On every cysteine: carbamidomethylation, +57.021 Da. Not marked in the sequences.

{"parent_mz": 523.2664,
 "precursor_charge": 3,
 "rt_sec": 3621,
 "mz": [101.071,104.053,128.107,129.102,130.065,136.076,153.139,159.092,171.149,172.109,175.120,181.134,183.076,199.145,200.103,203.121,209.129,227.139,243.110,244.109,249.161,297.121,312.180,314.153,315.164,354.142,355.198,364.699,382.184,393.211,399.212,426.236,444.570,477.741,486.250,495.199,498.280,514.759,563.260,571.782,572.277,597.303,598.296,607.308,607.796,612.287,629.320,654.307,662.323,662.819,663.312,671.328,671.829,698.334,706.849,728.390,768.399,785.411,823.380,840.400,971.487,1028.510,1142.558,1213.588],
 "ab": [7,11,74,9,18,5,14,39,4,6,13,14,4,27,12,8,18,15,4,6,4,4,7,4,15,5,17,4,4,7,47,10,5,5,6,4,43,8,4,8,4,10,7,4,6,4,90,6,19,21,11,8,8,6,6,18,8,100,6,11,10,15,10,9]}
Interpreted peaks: 175.120 is y1, 312.180 is y2, 399.212 is y3, 498.280 is y4, 629.320 is y5, 315.164 is y5²⁺, 728.390 is y6, 364.699 is y6²⁺, 785.411 is y7, 393.211 is y7²⁺, 971.487 is y8, 486.250 is y8²⁺, 1028.510 is y9, 514.759 is y9²⁺, 1142.558 is y10, 571.782 is y10²⁺, 1213.588 is y11, 671.328 is y12²⁺, 706.849 is y13²⁺, 227.139 is b2, 355.198 is b3, 426.236 is b4, 597.303 is b6, 840.400 is b8, 382.184 is y3-NH3, 477.741 is y8-NH3²⁺, 598.296 is y11-H2O²⁺, 662.323 is y12-H2O²⁺, 662.819 is y12-NH3²⁺, 698.334 is y13-NH3²⁺, 209.129 is b2-H2O, 823.380 is b8-NH3, 128.107 is a1, 199.145 is a2, 172.109 is internal AQ-CO, 200.103 is internal AQ, 243.110 is internal ANG, 244.109 is internal GW, 101.071 is Imm-Q, 104.053 is Imm-M, 159.092 is Imm-W, 671.829 is y12²⁺ iso1
Likeliest peptide: [Acetyl]-LAQANGWGVMVSHR
Probability: 99%
Not ruled out: none
Formula: C68H106N22O19S
Intensity explained: 84%
Precursor neutral mass: 1566.777 Da
Stretches of unproven order: none

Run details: The sample analysed here came from Homo sapiens. Peptides were generated by digestion with trypsin. Frag. method: HCD.